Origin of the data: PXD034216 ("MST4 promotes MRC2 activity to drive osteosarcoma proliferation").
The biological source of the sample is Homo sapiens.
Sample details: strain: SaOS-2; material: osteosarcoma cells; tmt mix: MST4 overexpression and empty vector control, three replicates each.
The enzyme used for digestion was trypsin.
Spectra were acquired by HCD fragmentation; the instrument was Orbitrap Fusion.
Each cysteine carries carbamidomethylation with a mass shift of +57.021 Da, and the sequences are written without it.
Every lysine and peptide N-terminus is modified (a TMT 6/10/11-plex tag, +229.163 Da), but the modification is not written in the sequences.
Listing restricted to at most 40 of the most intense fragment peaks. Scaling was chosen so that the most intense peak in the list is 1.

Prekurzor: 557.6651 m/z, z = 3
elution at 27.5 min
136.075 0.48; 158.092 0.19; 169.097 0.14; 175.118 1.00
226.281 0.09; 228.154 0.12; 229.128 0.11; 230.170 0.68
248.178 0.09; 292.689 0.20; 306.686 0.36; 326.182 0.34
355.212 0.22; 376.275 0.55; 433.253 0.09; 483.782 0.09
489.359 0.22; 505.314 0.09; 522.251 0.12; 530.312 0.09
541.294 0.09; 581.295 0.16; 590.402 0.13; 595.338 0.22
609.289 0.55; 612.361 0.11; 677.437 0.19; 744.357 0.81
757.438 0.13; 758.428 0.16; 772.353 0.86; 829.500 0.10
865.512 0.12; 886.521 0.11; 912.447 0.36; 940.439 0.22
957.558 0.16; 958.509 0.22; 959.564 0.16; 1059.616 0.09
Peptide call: RPEPPSTSTLK (high)
Precursor error: -2.0 ppm | Share of listed intensity explained: 36% | Cleavages seen: 7 of 10 | Protein's organism: Homo sapiens | Order not fixed by the main ion series: R1-E3, S6-T7
Matched peaks:
230.170 whole tag
306.686 b3++
355.212 b4++
376.275 y1
489.359 y2
530.312 y8++
541.294 b8++
590.402 y3
595.338 b3-NH3
609.289 internal-PEPPST
612.361 b3
677.437 y4
865.512 y6
1059.616 y8